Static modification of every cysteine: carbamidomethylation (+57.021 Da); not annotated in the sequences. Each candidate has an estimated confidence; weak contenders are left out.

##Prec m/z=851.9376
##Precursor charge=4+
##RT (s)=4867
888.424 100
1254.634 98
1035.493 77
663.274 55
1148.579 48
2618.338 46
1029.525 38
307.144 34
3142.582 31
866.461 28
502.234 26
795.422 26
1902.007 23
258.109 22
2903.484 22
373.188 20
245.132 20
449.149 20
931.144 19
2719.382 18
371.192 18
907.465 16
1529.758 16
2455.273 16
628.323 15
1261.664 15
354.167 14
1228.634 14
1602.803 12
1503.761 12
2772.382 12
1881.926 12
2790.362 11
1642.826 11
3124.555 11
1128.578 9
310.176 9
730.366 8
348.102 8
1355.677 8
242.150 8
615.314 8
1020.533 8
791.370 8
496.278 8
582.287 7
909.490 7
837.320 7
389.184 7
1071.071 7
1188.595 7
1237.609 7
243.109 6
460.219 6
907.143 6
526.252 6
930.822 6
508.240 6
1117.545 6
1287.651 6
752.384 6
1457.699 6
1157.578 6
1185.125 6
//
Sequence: MIQELATYSIDTHSIVVNQLLFPKPGSDCK (99%)
Modified residues: only the fixed ones
Explained intensity: 59%
Bond coverage: 17 of 29
Source protein: ArsA/GET3 Anion-transporting ATPase-like domain-containing protein (SMACR_06616, A0A8S8ZQ68)
Taxon: Sordaria macrospora
Measured neutral mass: 3403.721 Da
Order not fixed by the main ion series: M1-I2, S9-H13, S14-V16, N18-Q19, P25-D28, C29-K30
Marked peaks:
y2 307.144
y6 663.274
y7 791.370
y8 888.424
y9 1035.493
y10 1148.579
y11 1261.664
y13 1503.761
y13(2+) 752.384
y14 1602.803
y17 1902.007
y22 2455.273
y23 2618.338
y24 2719.382
y24(3+) 907.143
y25 2790.362
y25(3+) 930.822
y26 2903.484
b2 245.132
b3 373.188
b4 502.234
b5 615.314
y25-H2O 2772.382
y28-H2O 3142.582
IQ internal 242.150
NQ internal 243.109
QE internal 258.109
IQE internal 371.192
PKPGSD internal 582.287

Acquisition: Material from Sordaria macrospora was analysed. Recorded for this sample: strain: R19027 (wild type); genotype: wild type; genome: PRJNA391581; material: mycelium; time: 7 days; medium: BMM liquid medium; method: trypsin digestion, pH 8. Digestion protease: trypsin.